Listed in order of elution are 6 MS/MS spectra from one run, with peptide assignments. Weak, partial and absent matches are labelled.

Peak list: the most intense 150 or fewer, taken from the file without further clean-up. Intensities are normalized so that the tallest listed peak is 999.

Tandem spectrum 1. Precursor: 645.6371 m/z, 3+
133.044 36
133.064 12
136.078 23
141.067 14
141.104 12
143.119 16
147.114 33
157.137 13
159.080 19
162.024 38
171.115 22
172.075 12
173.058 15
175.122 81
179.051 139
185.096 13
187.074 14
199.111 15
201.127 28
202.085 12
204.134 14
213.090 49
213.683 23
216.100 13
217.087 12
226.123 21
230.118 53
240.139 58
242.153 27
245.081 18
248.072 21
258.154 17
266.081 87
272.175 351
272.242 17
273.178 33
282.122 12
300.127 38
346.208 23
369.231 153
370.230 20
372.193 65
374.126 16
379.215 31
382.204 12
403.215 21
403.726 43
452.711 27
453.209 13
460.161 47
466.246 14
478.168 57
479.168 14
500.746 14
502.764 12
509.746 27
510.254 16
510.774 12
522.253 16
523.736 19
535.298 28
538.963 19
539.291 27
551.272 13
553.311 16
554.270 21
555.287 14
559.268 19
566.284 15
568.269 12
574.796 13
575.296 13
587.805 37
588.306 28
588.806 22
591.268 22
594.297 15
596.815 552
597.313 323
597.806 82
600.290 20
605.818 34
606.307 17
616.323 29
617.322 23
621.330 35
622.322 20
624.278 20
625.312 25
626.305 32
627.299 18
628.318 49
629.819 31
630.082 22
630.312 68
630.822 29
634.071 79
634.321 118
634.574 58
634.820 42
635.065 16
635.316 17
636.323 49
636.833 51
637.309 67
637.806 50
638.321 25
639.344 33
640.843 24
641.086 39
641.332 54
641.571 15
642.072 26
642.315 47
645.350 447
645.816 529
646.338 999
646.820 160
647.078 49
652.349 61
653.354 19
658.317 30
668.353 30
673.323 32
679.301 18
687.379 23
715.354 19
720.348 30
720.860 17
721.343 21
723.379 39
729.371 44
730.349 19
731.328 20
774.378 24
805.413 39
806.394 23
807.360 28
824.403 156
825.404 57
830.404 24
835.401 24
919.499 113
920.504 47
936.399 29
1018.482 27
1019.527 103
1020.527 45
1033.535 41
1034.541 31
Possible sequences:
- IQHSITAQDHQPTPDSC[Carbamidomethyl] (about even, 60%)
Peak identities:
ion	m/z
y1	179.051
y2	266.081
b11²⁺	630.312
y4	478.168
y4-H2O	460.161
b13²⁺	729.371
C(cam) immonium	133.044
b3	379.215
b2	242.153
b15²⁺	835.401
y2-H2O	248.072
b13-NH3²⁺	720.860
b10²⁺	566.284
b4	466.246
y4 13C	479.168

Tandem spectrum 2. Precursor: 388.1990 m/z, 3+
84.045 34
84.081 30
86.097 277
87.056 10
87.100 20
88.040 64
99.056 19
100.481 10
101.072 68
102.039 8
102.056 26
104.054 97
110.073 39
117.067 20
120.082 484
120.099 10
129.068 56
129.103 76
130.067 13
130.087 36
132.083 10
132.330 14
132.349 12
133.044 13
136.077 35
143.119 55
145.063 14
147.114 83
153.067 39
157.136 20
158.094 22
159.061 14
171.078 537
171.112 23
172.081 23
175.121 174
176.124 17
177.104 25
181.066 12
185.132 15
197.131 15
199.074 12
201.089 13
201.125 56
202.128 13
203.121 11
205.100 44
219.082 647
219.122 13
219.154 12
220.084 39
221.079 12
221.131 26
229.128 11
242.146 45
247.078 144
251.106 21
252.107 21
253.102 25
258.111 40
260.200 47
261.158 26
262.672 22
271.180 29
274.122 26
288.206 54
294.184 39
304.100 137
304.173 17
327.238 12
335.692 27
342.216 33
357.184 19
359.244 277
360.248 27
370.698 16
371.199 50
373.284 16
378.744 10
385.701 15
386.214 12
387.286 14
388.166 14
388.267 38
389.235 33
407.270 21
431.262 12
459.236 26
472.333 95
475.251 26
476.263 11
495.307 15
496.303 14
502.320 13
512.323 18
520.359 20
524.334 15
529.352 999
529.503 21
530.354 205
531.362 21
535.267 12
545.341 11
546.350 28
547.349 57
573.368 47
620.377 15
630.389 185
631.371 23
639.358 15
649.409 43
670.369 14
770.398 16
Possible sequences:
- GSTFMDHVLR (more likely than not, 75%)
Peak identities:
ion	m/z
F immonium	120.082
L/I immonium	86.097
y1	175.121
M immonium	104.054
D immonium	88.040
y2	288.206
H immonium	110.073
y2-NH3	271.180
y7²⁺	459.236
y4²⁺	262.672
y1-NH3	158.094
L/I immonium 13C	87.100
a2	117.067
y1 13C	176.124
y6	770.398
y5	639.358
y4	524.334
y6²⁺	385.701
b2	145.063

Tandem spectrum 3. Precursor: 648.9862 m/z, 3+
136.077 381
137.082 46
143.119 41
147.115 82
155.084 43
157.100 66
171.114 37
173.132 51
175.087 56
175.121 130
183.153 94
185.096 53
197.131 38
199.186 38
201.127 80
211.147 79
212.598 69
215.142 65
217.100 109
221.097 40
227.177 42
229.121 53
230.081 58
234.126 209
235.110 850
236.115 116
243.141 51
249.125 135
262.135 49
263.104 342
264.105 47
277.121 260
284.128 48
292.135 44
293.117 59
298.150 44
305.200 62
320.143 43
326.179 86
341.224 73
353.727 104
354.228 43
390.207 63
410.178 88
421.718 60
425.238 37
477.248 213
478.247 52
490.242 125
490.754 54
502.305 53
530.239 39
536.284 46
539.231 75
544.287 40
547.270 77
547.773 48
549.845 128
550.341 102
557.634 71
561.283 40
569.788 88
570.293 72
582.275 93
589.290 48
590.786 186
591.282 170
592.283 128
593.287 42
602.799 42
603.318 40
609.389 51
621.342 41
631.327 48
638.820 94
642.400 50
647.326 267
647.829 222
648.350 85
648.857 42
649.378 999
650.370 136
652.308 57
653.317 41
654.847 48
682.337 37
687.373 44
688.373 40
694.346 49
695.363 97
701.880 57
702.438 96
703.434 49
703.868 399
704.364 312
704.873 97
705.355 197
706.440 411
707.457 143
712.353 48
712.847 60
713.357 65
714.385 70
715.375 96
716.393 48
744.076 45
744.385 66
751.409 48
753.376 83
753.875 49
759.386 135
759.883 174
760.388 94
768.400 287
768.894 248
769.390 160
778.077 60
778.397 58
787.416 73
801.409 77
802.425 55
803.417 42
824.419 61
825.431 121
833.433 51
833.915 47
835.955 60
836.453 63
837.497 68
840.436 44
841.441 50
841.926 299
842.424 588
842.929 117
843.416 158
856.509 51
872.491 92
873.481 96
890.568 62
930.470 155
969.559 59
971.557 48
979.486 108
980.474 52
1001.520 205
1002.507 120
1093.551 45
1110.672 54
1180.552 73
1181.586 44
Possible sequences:
- DFFELLSNHHLDSQSR (almost certain, 99%)
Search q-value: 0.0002; Source protein: Transcription elongation regulator 1 (TCERG1, O14776); Order taken from the database: D1-F2, L11-D12, Q14-S15
Peak identities:
ion	m/z
a2	235.110
y7	842.424
y12²⁺	703.868
b2	263.104
y12²⁺ 13C	704.364
y14²⁺	841.926
y13²⁺	768.400
y11²⁺	647.326
y13²⁺ 13C	768.894
y11²⁺ 13C	647.829
y4	477.248
y6	705.355
y10²⁺	590.786
y13-NH3²⁺	759.883
y10²⁺ 13C	591.282
y13²⁺ 13C2	769.390
y13-H2O²⁺	759.386
y1	175.121
y8²⁺	490.242
a2 13C	236.115
y8	979.486
y12-NH3²⁺	695.363
y13-NH3²⁺ 13C	760.388
y11-NH3²⁺	638.820
y10-NH3²⁺	582.275
b3	410.178
y9²⁺	547.270
y10	1180.552
y3	390.207
y7-H2O	824.419
y7²⁺	421.718
b5	652.308
y4 13C	478.247
y9²⁺ 13C	547.773
b2 13C	264.105
b5 13C	653.317

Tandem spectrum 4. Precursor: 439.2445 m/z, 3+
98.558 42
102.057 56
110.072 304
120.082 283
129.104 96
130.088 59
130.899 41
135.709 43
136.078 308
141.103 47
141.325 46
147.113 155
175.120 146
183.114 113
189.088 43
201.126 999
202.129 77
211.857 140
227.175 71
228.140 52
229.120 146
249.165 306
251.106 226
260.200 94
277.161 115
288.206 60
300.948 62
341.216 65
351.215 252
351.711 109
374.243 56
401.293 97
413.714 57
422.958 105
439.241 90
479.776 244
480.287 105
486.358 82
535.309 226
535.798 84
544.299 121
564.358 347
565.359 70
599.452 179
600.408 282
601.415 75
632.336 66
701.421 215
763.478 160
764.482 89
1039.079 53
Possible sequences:
- DLESGLHYLLR (almost certain, 99%)
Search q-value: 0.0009; Source protein: Sulfhydryl oxidase 2 (QSOX2, Q6ZRP7); Order taken from the database: D1-L2, S4-L6
Peak identities:
ion	m/z
a2	201.126
y4	564.358
Y immonium	136.078
H immonium	110.072
y5²⁺	351.215
y8²⁺	479.776
y5	701.421
y1	175.120
b2	229.120
y9²⁺	544.299
y3	401.293
parent³⁺	439.241
y9-NH3²⁺	535.798
a2 13C	202.129
internal LL	227.175
y4 13C	565.359
y2	288.206
E immonium	102.057

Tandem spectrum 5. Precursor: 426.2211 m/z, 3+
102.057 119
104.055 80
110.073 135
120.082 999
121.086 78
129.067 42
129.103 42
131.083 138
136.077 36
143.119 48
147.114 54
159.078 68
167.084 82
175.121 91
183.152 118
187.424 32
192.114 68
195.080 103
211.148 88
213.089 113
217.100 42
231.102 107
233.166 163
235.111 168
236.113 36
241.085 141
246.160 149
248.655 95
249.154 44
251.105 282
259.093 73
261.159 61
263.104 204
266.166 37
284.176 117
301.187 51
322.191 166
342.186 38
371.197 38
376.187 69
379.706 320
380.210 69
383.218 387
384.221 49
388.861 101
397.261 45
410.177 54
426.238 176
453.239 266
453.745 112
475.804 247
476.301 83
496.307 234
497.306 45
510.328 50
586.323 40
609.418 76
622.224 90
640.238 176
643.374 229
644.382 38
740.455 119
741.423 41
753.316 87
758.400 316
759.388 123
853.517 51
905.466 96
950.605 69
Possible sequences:
- EELFDFLHAR (almost certain, 99%)
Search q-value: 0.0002; Source protein: Cytochrome b-c1 complex subunit 6, mitochondrial (UQCRH, P07919); Order taken from the database: none
Peak identities:
ion	m/z
F immonium	120.082
y3	383.218
y6²⁺	379.706
y6	758.400
y7²⁺	453.239
y4	496.307
y5	643.374
internal FD	263.104
internal FD-CO	235.111
y5²⁺	322.191
y2	246.160
b2-H2O	241.085
H immonium	110.073
a1	102.057
a2	231.102
y7	905.466
y4²⁺	248.655
y1	175.121
F immonium 13C	121.086
b2	259.093
y6²⁺ 13C	380.210
y3²⁺	192.114
internal FDF	410.177
y3 13C	384.221
y4 13C	497.306
y4²⁺ 13C	249.154
y5 13C	644.382
y6-NH3²⁺	371.197
internal FD-CO 13C	236.113

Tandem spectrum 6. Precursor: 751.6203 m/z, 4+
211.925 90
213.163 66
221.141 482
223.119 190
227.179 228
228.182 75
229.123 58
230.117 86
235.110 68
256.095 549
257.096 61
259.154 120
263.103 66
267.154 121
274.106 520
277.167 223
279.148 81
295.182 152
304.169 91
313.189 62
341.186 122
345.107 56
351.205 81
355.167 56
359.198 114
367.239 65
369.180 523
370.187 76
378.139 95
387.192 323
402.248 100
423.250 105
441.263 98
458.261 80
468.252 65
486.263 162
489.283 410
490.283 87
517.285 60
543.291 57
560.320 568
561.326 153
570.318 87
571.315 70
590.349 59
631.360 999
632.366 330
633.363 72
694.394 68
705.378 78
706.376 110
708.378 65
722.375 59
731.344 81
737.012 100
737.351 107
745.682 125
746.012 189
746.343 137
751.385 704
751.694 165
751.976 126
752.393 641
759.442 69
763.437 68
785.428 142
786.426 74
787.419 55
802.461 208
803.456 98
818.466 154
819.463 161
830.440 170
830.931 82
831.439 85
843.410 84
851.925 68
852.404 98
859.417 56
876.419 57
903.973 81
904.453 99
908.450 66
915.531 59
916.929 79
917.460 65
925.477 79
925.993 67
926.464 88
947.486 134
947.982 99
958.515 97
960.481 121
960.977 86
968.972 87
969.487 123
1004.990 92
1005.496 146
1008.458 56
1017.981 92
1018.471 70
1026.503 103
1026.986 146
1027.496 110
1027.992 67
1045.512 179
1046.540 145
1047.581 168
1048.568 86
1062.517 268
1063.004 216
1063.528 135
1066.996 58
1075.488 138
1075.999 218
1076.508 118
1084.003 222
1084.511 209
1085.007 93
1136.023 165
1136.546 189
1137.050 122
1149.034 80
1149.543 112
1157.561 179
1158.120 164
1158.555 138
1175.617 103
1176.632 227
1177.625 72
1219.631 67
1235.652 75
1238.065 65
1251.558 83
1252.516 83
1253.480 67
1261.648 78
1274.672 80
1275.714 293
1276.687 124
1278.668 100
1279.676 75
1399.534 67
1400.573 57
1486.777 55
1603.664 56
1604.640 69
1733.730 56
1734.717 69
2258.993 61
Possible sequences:
- DASIVGFFDDSFSEAHSEFLK[Carbamyl]AASNLR (highly likely, 90%)
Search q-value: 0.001; Source protein: Protein disulfide-isomerase A3 (PDIA3, P30101); Order taken from the database: D1-S3, S13-E14, S17-F19, N25-R27
Peak identities:
ion	m/z
y6	631.360
y5	560.320
b3-H2O	256.095
b4-H2O	369.180
b3	274.106
y4	489.283
y6 13C	632.366
b4	387.192
y19²⁺	1084.003
y19-NH3²⁺ 13C	1075.999
y19²⁺ 13C	1084.511
y7	802.461
y20²⁺	1157.561
b5	486.263
y5 13C	561.326
y7-NH3	785.428
y19-NH3²⁺	1075.488
y17-NH3²⁺	960.481
y19-NH3²⁺ 13C2	1076.508
a4	359.198
y20-NH3²⁺ 13C	1149.543
y18²⁺	1026.503
y3	402.248
y11	1278.668
y19²⁺ 13C2	1085.007
y18-NH3²⁺	1017.981
internal VGF	304.169
y4 13C	490.283
y17²⁺	968.972
y17-NH3²⁺ 13C	960.977
internal AAS	230.117
y15-NH3²⁺	843.410
y20-NH3²⁺	1149.034
y16²⁺	925.477
y11-NH3	1261.648
b4-H2O 13C	370.187
y11 13C	1279.676
y7-NH3 13C	786.426
y15²⁺	851.925
internal SF	235.110
internal FD	263.103
internal IV	213.163
y12²⁺	708.378
b5-H2O	468.252
b3-H2O 13C	257.096
y8	915.531
b6	543.291
y13	1486.777

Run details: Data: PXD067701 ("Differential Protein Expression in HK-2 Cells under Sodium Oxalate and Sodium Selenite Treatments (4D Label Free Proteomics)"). The origin of the sample is Homo sapiens. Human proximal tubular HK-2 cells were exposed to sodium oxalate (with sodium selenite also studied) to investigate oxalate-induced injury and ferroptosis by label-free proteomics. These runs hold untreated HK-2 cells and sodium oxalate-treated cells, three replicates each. Sample details: strain: HK-2; material: cells. Digestion protease: trypsin. For these measurements the instrument was Q Exactive and fragmentation was done by HCD.